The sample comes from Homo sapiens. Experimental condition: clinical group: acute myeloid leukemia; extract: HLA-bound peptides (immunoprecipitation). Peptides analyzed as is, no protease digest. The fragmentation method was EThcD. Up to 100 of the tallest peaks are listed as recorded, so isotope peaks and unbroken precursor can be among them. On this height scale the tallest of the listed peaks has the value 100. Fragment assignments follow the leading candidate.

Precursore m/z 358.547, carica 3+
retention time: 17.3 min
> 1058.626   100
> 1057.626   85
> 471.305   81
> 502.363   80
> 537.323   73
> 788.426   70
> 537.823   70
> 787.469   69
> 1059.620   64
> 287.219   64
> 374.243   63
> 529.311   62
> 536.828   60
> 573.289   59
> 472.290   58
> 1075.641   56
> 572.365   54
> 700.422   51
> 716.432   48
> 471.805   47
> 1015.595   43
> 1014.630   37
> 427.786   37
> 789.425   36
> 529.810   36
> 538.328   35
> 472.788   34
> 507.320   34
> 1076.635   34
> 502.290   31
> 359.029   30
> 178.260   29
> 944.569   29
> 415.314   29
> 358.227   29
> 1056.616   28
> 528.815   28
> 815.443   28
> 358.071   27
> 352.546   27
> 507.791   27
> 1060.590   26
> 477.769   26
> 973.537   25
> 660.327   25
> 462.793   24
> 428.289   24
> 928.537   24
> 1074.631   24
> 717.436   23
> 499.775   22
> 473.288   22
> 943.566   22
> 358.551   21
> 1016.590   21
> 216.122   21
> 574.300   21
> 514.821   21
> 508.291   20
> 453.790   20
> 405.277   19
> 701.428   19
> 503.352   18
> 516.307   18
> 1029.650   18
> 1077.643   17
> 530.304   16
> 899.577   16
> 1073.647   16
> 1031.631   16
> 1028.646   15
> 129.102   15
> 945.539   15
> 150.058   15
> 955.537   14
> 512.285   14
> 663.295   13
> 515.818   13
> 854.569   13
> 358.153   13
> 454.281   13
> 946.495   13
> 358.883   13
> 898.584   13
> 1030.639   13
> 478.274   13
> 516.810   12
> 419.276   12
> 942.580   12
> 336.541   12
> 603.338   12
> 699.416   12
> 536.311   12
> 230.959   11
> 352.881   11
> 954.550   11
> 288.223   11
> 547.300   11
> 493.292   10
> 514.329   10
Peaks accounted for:
150.058	y(1) +M
573.289	z(5)
660.327	z(6) +S
788.426	z(7) +K
419.276	b(7)^2+
462.793	b(8)^2+ +S
287.219	c(2) +LR
415.314	c(3) +K
854.569	c(7)
427.786	c(7)^2+
471.305	c(8)^2+ +S
574.300	z(5)+1
789.425	z(7)+1
453.790	b(8)-18^2+
454.281	b(8)-17^2+
352.546	prec-18^3+
288.223	c(2) isotope
352.881	prec-18^3+ isotope
428.289	c(7)^2+ isotope
471.805	c(8)^2+ isotope
Top hit: LRKSRPVSM (secure, 98%)
Monoisotopic mass: 1072.6175 Da
Intensity explained: 22%
Bonds covered: 5 of 8
From protein: Serine/threonine-protein kinase 10 (STK10, O94804)
Precursor neutral mass: 1072.619 Da